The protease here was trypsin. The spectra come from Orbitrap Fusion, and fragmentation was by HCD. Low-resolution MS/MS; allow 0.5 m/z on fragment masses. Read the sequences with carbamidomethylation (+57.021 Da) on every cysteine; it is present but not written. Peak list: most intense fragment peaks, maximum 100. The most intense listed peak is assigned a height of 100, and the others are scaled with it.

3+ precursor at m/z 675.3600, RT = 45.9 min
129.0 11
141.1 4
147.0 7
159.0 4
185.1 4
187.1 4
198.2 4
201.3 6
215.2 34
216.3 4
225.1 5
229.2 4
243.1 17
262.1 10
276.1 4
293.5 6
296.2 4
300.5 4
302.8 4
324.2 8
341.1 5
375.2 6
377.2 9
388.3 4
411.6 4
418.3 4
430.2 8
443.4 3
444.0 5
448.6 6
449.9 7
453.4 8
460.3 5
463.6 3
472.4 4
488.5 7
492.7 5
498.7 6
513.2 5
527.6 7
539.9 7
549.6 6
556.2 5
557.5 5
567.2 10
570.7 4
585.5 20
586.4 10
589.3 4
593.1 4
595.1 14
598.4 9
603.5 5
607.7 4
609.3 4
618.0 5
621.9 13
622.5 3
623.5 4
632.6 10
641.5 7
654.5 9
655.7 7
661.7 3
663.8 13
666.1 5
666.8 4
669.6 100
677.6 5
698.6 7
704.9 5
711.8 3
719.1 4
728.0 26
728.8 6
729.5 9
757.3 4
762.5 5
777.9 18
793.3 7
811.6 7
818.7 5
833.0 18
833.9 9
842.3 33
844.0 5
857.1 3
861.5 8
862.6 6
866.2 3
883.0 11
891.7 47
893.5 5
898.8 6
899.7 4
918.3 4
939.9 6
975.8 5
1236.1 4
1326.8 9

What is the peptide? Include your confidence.
ELVEVKNQGESLIHATEK
Confidence in the match: 99%
Not ruled out: none

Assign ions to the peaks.
a2 215.2, b2 243.1, b3-H2O 324.2, y3 377.2, y4-H2O 430.2, b4-H2O 453.4, y5 585.5, y5 isotope 586.4, y16+++ 595.1, y17+++ 632.6, y12++ or b12++ 663.8, p-H2O+++ 669.6, y13++ 728.0, y14++ 777.9, y7 811.6, y15-H2O++ 833.0, y15++ 842.3, y16++ 891.7, y12 or b12 1326.8